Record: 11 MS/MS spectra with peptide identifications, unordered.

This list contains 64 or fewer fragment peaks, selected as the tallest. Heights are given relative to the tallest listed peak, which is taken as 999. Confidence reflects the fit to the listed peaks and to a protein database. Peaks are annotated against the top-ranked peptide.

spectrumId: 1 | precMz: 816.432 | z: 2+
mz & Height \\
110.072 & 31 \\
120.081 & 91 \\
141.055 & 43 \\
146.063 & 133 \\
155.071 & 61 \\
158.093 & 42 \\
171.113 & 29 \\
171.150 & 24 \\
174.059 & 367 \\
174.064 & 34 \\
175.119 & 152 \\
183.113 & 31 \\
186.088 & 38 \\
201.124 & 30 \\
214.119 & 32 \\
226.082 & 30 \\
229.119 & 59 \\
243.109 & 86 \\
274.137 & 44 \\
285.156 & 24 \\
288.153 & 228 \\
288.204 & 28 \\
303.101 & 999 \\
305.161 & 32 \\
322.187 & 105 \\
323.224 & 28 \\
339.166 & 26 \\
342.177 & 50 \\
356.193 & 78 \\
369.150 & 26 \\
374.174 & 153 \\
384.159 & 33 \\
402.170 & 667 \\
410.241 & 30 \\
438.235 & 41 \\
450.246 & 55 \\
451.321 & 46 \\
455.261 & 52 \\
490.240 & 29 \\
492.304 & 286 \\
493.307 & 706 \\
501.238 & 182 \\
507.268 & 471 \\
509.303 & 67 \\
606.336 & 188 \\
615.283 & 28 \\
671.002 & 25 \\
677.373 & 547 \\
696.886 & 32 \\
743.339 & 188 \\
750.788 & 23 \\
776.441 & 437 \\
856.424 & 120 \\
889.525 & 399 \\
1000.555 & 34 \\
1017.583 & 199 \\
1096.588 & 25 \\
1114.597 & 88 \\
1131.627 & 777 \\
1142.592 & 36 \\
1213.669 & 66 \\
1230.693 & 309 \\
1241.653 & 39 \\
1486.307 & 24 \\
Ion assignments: y1+ 175.119; y2+ 322.187; y3+ 450.246; y4+ 507.268; y5+ 606.336; y6+ 677.373; y7+ 776.441; y8+ 889.525; y9+ 1017.583; y10+ 1131.627; y11+ 1230.693; b1+ 174.059; b2+ 303.101; b3+ 402.170; b4+ 501.238; b5+ 615.283; b6+ 743.339; b7+ 856.424; y1-NH3+ 158.093; y2-NH3+ 305.161; y4-NH3+ 490.240; y9-NH3+ 1000.555; y10-NH3+ 1114.597; y11-NH3+ 1213.669; b3-H2O+ 384.159; a1+ 146.063; a3+ 374.174; int. VA 171.113; int. GQ 186.088; int. EV-CO 201.124; int. VN 214.119; int. EV 229.119; int. NQ 243.109; int. VGQ 285.156; int. VNQ 342.177; int. NQL 356.193; int. VNQL 455.261; imm F 120.081
Peptide candidates:
#1 [Acetyl]-MEVVNQLVAVGQFR (99%)

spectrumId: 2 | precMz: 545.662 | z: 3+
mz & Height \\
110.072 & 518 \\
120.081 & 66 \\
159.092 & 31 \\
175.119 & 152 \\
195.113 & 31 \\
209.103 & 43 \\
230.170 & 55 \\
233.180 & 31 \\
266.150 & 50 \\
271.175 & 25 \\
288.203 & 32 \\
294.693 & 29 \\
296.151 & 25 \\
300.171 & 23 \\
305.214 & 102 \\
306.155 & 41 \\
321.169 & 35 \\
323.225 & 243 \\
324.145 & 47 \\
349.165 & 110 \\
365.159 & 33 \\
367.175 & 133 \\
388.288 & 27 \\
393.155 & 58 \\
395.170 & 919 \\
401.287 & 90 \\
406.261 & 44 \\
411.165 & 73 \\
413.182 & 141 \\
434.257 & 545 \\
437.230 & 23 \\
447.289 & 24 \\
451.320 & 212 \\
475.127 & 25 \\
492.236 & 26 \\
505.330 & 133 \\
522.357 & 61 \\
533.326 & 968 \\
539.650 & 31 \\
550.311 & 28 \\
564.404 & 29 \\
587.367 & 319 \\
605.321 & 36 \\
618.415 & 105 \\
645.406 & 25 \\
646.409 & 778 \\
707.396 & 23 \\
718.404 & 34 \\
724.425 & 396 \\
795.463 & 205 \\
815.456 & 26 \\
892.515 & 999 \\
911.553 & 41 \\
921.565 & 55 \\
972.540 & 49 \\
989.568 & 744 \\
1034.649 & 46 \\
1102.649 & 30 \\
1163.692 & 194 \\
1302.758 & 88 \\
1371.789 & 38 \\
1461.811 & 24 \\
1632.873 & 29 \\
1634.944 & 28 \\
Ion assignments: y1+ 175.119; y2+ 288.203; y3+ 401.287; y4+ 587.367; y5+ 724.425; y6+ 795.463; y7+ 892.515; y8+ 989.568; y9+ 1102.649; b1+ 434.257; b2+ 533.326; b3+ 646.409; b6+ 911.553; y2-NH3+ 271.175; y5-NH3+ 707.396; y8-NH3+ 972.540; a1+ 406.261; a2+ 505.330; a3+ 618.415; int. PP 195.113; int. AH 209.103; int. PPA 266.150; int. HW-CO 296.151; int. WL 300.171; int. PAH 306.155; int. HW 324.145; int. HWL 437.230; int. PAHW 492.236; int. HWLL 550.311; int. PAHWL 605.321; int. PAHWLL 718.404; imm H 110.072; imm W 159.092; intact tag 305.214
Peptide candidates:
#1 [TMTpro]-EVLPPAHWLLR (99%)

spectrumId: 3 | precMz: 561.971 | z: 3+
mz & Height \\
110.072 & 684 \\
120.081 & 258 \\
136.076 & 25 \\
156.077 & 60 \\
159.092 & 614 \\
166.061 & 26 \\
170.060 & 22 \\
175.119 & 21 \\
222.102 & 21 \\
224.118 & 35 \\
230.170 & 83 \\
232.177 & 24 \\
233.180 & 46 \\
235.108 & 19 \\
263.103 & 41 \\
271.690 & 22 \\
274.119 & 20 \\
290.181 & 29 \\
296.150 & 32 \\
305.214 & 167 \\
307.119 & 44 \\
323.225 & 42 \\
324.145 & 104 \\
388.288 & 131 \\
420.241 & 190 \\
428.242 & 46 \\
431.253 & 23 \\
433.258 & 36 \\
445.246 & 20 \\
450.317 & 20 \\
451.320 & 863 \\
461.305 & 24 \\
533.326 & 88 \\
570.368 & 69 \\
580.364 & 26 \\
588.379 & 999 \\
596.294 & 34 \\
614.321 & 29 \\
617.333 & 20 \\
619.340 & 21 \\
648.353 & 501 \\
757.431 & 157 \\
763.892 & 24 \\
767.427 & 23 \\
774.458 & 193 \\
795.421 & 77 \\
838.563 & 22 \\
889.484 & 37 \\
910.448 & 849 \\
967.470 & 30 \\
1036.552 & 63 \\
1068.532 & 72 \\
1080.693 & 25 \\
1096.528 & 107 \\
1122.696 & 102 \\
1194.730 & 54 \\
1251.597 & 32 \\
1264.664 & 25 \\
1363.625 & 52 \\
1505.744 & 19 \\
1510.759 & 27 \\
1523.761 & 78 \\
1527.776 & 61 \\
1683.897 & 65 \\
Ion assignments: y1+ 451.320; y2+ 588.379; y3+ 774.458; y4+ 889.484; y4++ 445.246; y5+ 1036.552; y7+ 1264.664; b1+ 420.241; b2+ 533.326; b3+ 648.353; b4+ 795.421; b5+ 910.448; b6+ 1096.528; y2-H2O+ 570.368; y3-NH3+ 757.431; a4+ 767.427; a6+ 1068.532; precursor+ 1683.897; int. DF-CO 235.108; int. DF 263.103; int. WH-CO 296.150; int. WH 324.145; imm H 110.072; imm F 120.081; imm W 159.092; intact tag 305.214
Peptide candidates:
#1 [TMTpro]-DLDFDWHK[TMTpro] (99%)

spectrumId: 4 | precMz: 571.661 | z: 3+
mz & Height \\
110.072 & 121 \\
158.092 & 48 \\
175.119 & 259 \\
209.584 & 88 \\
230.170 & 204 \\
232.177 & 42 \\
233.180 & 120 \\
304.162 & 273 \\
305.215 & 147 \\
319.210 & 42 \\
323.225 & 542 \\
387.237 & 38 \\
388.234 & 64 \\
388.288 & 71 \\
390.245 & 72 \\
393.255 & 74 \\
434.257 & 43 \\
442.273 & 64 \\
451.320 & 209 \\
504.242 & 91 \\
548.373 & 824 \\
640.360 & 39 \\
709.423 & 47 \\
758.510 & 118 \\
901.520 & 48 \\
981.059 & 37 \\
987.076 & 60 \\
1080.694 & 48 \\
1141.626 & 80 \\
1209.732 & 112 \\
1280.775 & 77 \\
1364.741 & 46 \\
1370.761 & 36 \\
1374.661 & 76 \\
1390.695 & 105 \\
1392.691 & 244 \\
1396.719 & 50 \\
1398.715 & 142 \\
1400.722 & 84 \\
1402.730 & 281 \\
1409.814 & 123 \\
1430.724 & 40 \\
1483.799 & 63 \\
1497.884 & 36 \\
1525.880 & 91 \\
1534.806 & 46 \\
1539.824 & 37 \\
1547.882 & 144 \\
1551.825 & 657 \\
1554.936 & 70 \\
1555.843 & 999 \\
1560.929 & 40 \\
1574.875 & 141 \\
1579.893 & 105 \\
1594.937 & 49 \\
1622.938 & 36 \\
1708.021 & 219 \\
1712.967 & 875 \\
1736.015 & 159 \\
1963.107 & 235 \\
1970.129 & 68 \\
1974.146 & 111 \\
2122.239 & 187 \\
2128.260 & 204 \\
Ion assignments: y1+ 175.119; y2+ 304.162; y4+ 504.242; y8++ 640.360; b1+ 434.257; b4+ 1080.694; b5+ 1209.732; b6+ 1280.775; b7+ 1409.814; y1-NH3+ 158.092; precursor+ 1712.967; intact tag 305.215
Peptide candidates:
#1 [TMTpro]-EK[TMTpro]LTEAEER (90%)

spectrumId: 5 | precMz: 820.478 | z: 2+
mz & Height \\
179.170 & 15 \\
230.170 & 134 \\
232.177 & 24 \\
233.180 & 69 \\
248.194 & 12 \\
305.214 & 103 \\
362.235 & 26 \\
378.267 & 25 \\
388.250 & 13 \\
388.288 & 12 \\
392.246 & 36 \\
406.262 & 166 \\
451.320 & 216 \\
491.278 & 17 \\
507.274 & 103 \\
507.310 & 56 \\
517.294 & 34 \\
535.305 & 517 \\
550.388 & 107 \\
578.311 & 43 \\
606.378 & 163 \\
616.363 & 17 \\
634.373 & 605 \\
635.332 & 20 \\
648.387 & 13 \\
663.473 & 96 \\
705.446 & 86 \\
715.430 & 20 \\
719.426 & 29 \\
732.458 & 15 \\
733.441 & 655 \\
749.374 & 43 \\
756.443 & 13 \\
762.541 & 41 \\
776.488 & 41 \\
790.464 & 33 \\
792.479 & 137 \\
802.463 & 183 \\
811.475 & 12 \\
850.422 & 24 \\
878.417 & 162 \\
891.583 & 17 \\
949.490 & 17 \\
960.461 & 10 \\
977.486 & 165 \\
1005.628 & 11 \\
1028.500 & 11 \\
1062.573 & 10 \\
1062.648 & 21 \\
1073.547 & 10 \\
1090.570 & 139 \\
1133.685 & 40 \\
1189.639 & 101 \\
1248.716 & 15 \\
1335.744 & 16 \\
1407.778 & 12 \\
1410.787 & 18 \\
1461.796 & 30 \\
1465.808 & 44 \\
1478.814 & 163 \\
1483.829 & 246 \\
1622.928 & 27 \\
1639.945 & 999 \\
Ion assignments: y1+ 451.320; y2+ 550.388; y3+ 663.473; y4+ 762.541; y5+ 891.583; y6+ 1005.628; y7+ 1062.648; y8+ 1133.685; y9+ 1248.716; b1+ 392.246; b2+ 507.274; b3+ 578.311; b4+ 635.332; b5+ 749.374; b6+ 878.417; b7+ 977.486; b8+ 1090.570; b9+ 1189.639; b7-NH3+ 960.461; b8-NH3+ 1073.547; a6+ 850.422; a7+ 949.490; a8+ 1062.573; precursor-H2O++ 811.475; precursor+ 1639.945; intact tag 305.214
Peptide candidates:
#1 [TMTpro]-SDAGNEVLVK[TMTpro] (99%)

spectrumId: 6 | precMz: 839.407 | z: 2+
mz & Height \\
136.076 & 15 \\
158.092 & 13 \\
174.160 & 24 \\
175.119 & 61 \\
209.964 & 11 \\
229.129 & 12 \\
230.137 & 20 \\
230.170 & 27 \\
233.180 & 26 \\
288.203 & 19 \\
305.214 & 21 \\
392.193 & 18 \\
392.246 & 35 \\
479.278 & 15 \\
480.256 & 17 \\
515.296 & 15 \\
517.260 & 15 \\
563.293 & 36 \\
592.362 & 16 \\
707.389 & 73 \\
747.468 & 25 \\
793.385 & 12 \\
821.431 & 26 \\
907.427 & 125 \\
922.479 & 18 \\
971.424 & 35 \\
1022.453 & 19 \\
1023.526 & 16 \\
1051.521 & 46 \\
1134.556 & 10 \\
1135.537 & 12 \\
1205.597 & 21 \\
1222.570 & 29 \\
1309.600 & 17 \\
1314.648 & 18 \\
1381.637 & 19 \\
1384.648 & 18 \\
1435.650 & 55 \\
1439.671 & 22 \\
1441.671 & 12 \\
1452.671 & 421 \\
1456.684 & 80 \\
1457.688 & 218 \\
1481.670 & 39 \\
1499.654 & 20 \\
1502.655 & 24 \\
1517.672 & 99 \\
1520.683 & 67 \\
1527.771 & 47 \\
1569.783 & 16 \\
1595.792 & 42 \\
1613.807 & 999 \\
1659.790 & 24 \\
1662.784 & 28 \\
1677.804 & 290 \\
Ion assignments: y1+ 175.119; y4+ 480.256; y8+ 971.424; b1+ 392.246; b2+ 479.278; b3+ 592.362; b4+ 707.389; b5+ 821.431; b6+ 922.479; b7+ 1051.521; y1-NH3+ 158.092; y2-NH3+ 229.129; y3-NH3+ 392.193; y5-CH4SO+ 563.293; y7-CH4SO+ 793.385; y8-CH4SO+ 907.427; y9-CH4SO+ 1022.453; y10-CH4SO+ 1135.537; y11-CH4SO+ 1222.570; b8-CH4SO+ 1134.556; b9-CH4SO+ 1205.597; a7+ 1023.526; precursor+ 1677.804; imm Y 136.076; intact tag 305.214
Peptide candidates:
#1 [TMTpro]-SSLDNTEM[Oxidation]AYAR (90%)

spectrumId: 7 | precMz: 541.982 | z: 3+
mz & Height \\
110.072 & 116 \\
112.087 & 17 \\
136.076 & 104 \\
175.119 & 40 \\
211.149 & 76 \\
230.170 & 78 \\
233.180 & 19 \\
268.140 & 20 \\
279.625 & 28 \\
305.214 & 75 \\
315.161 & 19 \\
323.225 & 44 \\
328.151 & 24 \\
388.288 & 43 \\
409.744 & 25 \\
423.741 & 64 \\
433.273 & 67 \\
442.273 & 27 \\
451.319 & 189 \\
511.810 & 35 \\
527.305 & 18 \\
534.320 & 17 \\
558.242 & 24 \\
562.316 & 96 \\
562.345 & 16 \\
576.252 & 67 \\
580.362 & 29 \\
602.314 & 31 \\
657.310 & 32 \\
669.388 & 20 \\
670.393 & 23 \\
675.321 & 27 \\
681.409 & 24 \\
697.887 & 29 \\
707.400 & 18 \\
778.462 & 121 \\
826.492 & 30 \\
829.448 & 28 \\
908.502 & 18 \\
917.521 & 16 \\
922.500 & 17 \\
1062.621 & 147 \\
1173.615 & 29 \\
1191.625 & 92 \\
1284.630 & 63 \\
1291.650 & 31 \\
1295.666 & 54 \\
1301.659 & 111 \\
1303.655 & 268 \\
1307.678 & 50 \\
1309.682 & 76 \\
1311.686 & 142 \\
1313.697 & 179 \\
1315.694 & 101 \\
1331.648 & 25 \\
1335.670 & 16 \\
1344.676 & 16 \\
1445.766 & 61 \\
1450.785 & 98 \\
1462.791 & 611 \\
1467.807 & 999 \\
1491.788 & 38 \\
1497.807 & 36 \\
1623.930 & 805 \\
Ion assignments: y1+ 451.319; y2+ 580.362; y3+ 681.409; y4+ 778.462; y6+ 1062.621; b1+ 433.273; b2+ 562.316; b4++ 423.741; b7+ 1173.615; b4-NH3+ 829.448; a2+ 534.320; precursor+ 1623.930; imm R-NH3 112.087; intact tag 305.214
Peptide candidates:
#1 [TMTpro]-QEQRPTEK[TMTpro] (90%)

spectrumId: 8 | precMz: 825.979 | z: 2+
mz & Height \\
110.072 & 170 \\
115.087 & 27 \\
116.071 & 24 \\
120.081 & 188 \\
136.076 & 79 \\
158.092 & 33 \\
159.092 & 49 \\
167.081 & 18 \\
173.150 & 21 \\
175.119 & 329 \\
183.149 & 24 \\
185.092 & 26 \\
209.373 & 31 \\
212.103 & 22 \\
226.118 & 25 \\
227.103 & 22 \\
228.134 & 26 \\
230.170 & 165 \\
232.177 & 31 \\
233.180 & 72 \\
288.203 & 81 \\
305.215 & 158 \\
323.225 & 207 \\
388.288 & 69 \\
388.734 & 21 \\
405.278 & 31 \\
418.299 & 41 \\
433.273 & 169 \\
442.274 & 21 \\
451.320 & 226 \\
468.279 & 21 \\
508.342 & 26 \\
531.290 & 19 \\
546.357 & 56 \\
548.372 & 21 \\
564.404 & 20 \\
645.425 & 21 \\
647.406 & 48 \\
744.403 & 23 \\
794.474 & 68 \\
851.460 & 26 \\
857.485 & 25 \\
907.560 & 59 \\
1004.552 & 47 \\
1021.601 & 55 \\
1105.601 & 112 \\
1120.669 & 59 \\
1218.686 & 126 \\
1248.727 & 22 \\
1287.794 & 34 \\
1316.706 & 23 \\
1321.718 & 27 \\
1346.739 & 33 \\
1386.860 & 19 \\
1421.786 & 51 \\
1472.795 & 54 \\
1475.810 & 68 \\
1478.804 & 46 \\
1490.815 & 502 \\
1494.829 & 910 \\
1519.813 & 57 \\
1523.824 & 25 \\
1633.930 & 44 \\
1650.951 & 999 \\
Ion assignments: y1+ 175.119; y4+ 531.290; y6+ 744.403; y7+ 857.485; y8+ 1004.552; y9+ 1105.601; y10+ 1218.686; b1+ 433.273; b2+ 546.357; b3+ 647.406; b4+ 794.474; b5+ 907.560; b6+ 1021.601; b7+ 1120.669; b8+ 1248.727; y1-NH3+ 158.092; a1+ 405.278; precursor+ 1650.951; imm F 120.081; intact tag 305.215
Peptide candidates:
#1 [TMTpro]-QITFLNVQIDR (99%)

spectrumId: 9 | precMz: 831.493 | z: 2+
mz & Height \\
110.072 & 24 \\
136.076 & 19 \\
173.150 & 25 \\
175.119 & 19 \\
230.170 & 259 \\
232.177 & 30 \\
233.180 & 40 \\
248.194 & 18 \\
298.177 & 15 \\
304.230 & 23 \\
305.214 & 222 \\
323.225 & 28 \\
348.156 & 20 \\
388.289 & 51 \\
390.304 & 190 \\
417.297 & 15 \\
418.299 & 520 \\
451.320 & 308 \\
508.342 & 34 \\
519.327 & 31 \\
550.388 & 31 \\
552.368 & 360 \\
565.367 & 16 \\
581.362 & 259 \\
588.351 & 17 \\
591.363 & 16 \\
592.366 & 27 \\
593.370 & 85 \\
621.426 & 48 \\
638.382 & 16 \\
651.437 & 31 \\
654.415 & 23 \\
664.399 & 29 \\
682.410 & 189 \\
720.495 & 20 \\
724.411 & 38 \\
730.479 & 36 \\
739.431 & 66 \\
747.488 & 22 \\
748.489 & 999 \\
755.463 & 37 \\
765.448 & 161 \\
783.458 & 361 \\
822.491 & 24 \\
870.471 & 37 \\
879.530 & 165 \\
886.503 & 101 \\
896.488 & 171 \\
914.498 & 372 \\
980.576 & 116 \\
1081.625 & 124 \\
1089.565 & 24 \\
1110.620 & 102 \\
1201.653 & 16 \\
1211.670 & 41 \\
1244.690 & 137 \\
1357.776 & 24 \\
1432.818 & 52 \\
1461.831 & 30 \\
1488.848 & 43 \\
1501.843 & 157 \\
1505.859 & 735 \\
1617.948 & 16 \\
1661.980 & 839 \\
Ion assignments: y1+ 451.320; y2+ 552.368; y3+ 651.437; y4+ 748.489; y5+ 879.530; y6+ 980.576; y7+ 1081.625; y8+ 1244.690; b1+ 418.299; b2+ 581.362; b3+ 682.410; b4+ 783.458; b5+ 914.498; b7+ 1110.620; b8+ 1211.670; y4-H2O+ 730.479; b3-H2O+ 664.399; b4-H2O+ 765.448; b5-H2O+ 896.488; a1+ 390.304; a3+ 654.415; a4+ 755.463; a5+ 886.503; precursor-H2O++ 822.491; precursor+ 1661.980; int. PVT 298.177; imm Y 136.076; intact tag 305.214
Peptide candidates:
#1 [TMTpro]-LYTTMPVTK[TMTpro] (99%)

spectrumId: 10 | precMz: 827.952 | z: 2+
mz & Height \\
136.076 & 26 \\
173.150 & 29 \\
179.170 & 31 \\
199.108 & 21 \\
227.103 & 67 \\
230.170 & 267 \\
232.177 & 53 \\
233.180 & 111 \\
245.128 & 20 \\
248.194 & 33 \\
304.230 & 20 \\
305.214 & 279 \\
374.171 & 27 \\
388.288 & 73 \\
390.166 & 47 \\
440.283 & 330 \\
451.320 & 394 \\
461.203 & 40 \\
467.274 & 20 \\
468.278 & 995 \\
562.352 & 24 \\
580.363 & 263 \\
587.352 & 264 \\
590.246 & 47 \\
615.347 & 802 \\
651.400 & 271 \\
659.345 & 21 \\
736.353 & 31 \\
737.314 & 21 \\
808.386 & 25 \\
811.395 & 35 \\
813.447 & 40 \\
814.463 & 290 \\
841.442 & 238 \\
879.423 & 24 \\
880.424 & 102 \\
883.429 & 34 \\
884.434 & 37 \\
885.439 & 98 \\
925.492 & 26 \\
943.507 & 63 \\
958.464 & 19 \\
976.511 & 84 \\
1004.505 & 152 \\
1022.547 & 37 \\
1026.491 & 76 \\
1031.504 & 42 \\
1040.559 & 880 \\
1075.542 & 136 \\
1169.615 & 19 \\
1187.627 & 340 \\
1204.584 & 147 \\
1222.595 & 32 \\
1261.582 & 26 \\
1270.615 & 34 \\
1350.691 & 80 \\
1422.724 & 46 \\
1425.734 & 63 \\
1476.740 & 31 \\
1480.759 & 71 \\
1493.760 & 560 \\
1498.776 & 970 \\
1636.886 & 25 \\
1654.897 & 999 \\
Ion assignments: y1+ 451.320; y2+ 580.363; y3+ 651.400; y4+ 814.463; y5+ 943.507; y6+ 1040.559; y7+ 1187.627; b1+ 468.278; b2+ 615.347; b4+ 841.442; b5+ 1004.505; b6+ 1075.542; b7+ 1204.584; y2-H2O+ 562.352; y5-H2O+ 925.492; y6-H2O+ 1022.547; y7-H2O+ 1169.615; a1+ 440.283; a2+ 587.352; a4+ 813.447; a5+ 976.511; precursor+ 1654.897; int. PE-CO 199.108; int. PE 227.103; int. FP 245.128; int. FPE 374.171; int. PEY 390.166; int. PEYA 461.203; int. PEYAE 590.246; imm Y 136.076; intact tag 305.214
Peptide candidates:
#1 [TMTpro]-YFPEYAEK[TMTpro] (99%)

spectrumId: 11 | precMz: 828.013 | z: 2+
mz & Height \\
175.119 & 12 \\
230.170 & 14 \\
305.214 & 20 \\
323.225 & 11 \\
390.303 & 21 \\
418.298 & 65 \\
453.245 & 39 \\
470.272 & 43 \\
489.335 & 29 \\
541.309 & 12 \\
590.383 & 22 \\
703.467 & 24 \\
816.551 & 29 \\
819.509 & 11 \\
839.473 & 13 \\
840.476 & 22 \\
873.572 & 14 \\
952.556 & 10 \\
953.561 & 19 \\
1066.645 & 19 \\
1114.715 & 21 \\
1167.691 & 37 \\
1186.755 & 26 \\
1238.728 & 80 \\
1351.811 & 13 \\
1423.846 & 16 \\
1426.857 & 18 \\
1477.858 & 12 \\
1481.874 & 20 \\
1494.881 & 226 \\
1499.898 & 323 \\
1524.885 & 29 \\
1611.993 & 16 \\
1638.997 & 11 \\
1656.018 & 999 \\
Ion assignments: y1+ 175.119; y4+ 470.272; y5+ 541.309; y8+ 839.473; y9+ 952.556; b1+ 418.298; b2+ 489.335; b3+ 590.383; b4+ 703.467; b5+ 816.551; b6+ 873.572; b8+ 1114.715; y4-NH3+ 453.245; a1+ 390.303; intact tag 305.214
Peptide candidates:
#1 [TMTpro]-LATLLGLQAPPTR (99%)

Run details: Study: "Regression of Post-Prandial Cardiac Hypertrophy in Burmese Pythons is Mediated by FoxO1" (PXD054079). Sampled organism(s): Python bivittatus. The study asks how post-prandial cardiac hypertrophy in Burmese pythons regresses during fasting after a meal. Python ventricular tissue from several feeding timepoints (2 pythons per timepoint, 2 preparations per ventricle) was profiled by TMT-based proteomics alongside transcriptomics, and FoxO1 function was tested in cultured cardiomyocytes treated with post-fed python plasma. Ventricle lysed in SDS buffer, reduced/alkylated, SP3 digestion with Lys-C/trypsin, TMTpro 16-plex labelling, high-pH reversed-phase fractionation into 12 fractions, nano C18 LC on Q Exactive HF-X, HCD MS2 data-dependent top-15. The enzyme used for digestion was trypsin. Data were collected on Q Exactive HF-X. The peak lists were processed by MaxQuant, which moves fragments of known charge to their 1+ m/z.